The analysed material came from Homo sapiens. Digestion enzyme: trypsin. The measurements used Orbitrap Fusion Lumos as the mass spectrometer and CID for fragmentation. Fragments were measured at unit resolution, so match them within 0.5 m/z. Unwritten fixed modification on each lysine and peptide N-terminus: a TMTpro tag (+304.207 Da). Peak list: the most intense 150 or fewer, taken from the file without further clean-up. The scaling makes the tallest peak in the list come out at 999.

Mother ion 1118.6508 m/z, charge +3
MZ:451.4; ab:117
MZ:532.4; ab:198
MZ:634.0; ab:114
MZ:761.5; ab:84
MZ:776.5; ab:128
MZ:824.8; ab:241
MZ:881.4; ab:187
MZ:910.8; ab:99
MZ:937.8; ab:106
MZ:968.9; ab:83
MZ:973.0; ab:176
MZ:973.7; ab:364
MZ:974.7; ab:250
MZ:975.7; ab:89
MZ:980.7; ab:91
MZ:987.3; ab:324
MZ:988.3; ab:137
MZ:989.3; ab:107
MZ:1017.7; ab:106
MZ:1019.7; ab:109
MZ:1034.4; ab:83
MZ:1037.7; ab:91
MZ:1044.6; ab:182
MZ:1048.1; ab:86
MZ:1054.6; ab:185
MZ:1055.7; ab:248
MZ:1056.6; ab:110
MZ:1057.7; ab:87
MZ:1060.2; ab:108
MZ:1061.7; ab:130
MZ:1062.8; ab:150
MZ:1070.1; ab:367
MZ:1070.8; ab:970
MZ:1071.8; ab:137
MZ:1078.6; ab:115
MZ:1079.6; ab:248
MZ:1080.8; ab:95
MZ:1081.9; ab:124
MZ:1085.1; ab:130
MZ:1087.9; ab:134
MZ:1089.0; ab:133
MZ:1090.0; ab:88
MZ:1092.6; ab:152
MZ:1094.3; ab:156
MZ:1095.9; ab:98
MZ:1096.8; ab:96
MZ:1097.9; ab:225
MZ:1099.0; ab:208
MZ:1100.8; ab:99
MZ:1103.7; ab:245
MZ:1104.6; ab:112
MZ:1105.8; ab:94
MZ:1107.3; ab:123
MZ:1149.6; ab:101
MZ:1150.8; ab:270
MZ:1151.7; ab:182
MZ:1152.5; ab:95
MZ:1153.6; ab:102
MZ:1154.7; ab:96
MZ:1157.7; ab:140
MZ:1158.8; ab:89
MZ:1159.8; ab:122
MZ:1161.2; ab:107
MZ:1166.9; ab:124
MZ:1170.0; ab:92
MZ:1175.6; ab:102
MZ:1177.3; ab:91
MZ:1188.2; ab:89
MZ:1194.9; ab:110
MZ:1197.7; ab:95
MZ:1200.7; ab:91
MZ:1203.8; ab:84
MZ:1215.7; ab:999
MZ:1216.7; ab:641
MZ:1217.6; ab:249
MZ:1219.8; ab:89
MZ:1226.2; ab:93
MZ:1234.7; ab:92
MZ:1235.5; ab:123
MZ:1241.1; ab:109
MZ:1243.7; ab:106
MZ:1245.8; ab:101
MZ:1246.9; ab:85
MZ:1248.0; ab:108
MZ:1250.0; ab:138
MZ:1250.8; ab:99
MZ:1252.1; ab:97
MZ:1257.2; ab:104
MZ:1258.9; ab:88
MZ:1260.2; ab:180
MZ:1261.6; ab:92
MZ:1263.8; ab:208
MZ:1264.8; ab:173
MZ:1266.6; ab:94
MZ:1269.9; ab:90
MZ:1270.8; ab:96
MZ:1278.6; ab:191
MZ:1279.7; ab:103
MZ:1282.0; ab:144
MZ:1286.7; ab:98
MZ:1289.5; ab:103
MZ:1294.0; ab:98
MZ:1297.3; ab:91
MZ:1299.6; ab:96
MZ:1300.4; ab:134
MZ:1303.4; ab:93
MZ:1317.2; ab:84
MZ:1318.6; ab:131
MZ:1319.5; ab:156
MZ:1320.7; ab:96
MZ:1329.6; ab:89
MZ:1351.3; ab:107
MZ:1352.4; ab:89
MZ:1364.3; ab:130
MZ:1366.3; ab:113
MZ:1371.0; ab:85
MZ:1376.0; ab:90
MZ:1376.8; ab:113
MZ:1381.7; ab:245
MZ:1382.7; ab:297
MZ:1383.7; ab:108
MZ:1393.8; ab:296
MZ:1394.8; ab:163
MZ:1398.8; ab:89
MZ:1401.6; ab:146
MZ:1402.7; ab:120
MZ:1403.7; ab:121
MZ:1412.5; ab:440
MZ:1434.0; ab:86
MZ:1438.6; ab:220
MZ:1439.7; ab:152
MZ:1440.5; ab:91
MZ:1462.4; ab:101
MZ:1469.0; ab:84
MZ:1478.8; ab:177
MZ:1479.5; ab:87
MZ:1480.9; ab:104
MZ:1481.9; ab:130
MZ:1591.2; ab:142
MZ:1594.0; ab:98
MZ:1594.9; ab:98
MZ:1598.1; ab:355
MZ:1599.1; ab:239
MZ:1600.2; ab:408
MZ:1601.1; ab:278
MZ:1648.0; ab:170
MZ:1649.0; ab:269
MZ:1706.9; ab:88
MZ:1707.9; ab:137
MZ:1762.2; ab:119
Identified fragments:
* 532.4 = b2
* 776.5 = b4
* 824.8 = y12^2
* 937.8 = y14^2
* 987.3 = y15^2
* 1017.7 = y9
* 1044.6 = y16^2
* 1054.6 = b6
* 1070.1 = b13^2
* 1150.8 = y18^2
* 1153.6 = b7
* 1215.7 = y11
* 1216.7 = y11 isotope
* 1266.6 = b8
* 1381.7 = b9
* 1480.9 = b10
* 1594.0 = b11
* 1594.9 = b11 isotope
* 1648.0 = y12
* 1706.9 = b12
Call: NLPFYDVLDVLIKPTSLVQSSIQR
Reliability: high, 99%
Alternative assignments: none
Elemental formula: C142[13C]14H255N33[15N]4O43 | Source protein: E3 SUMO-protein ligase PIAS2 (PIAS2, O75928) | Residues: 150-173 | Protein's organism: Homo sapiens | Order taken from the database: N1-L2, P3-F4, Y5-D6, P14-T15, S16-R24